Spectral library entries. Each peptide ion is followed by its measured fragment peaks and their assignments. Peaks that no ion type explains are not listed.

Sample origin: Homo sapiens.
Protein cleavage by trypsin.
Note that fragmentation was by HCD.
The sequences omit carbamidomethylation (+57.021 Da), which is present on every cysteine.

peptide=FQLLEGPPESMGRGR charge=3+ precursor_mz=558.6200
120.081 46 imm. F
199.181 3 int. LL-CO
227.176 3 int. LL
232.141 2 y2
243.134 2 int. LE
248.140 2 a2
259.108 18 b2-NH3
276.135 63 b2
332.171 2 y6++
372.191 2 b3-NH3
389.219 21 b3
474.309 1 a4
485.228 3 y9-NH3++
493.747 14 y9++
502.305 2 b4
513.748 2 y10-NH3++
522.258 61 y10++
577.774 11 y11-H2O++
586.779 42 y11++
643.321 53 y12++
663.338 3 y6
690.857 2 y13-H2O++
691.358 3 y13-H2O++ M+1
699.864 100 y13++
755.379 7 y14-NH3++
763.892 2 y14++
872.406 2 y8-NH3
Probability: 99%

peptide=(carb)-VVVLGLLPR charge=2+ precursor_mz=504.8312
143.082 40 b1
158.093 2 y1-NH3
171.113 2 int. LG
171.149 8 int. VV-CO
175.119 8 y1
185.165 5 int. VL-CO
199.144 9 int. VV
213.160 3 int. VL
214.155 5 a2
242.150 88 b2
255.145 20 y2-NH3
270.182 3 int. VLG
272.172 16 y2
284.197 3 int. LGL
313.223 5 a3
341.218 38 b3
368.229 3 y3-NH3
383.264 1 int. VLGL
385.256 10 y3
454.299 4 b4
498.341 10 y4
511.325 6 b5
555.362 100 y5
668.446 67 y6
767.514 40 y7
866.583 16 y8
Probability: 99%